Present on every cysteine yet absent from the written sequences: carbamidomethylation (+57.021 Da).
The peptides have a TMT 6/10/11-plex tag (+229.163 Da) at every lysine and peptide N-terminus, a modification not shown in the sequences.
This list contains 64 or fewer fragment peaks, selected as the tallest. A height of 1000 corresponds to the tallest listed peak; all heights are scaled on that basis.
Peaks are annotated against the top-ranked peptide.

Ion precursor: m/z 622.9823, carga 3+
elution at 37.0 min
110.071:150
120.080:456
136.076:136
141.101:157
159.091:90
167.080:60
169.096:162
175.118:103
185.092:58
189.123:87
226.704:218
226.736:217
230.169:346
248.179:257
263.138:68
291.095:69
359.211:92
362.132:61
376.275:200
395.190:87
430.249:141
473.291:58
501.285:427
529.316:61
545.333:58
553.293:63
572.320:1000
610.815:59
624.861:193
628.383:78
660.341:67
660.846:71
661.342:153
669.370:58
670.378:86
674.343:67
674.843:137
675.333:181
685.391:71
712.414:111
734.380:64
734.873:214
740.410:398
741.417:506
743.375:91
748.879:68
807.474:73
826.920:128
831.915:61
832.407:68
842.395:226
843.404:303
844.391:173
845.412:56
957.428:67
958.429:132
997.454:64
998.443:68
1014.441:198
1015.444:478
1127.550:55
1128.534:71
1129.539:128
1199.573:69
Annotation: no ion series assigned
Peptide call: no reliable match

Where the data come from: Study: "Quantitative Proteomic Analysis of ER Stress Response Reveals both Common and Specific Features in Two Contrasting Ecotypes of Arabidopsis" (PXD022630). The origin of the sample is Arabidopsis thaliana. Sample details: material: whole seedlings. The digestion used trypsin. Instrument: Q Exactive (fragmentation by HCD).